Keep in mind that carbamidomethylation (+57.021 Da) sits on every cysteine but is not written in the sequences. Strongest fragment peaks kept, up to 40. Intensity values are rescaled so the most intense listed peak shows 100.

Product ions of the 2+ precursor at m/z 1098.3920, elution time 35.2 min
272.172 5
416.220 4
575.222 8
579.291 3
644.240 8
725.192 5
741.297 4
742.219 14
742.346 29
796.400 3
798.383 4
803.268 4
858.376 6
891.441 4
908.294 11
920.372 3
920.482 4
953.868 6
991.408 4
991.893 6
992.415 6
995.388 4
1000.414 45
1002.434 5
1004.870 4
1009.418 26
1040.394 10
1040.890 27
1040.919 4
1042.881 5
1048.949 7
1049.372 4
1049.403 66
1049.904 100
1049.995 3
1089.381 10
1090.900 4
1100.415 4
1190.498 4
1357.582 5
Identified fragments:
| m/z | ion |
|---|---|
| 1049.904 | precursor-H3PO4^2+i |
| 1049.403 | precursor-H3PO4^2 |
| 742.346 | y6 |
| 742.219 | b5 |
| 908.294 | b7-H3PO4 |
| 1089.381 | precursor-H2O^2 |
| 575.222 | b4 |
| 644.240 | b5-H3PO4 |
| 953.868 | y15^2 |
| 725.192 | b5-NH3 |
| 1190.498 | y10 |
| 416.220 | y4 |
| 741.297 | b6-H3PO4 |
| 579.291 | y5 |
Top hit: CEERS(ph)PS(ph)FGEDYYGPSR (secure, 99%)
Molecular formula: C86H124N24O38P2S
Calculated mass: 2194.7704 Da
Precursor error: -0.4 ppm
Matched intensity: 57%
Backbone bonds with an ion: 7 of 16
Protein's organism: Homo sapiens
Precursor neutral mass: 2194.769 Da

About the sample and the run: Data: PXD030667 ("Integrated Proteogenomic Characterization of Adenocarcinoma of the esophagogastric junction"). Taxon: Homo sapiens. Protease for the digest: trypsin. Instrument: autoflex.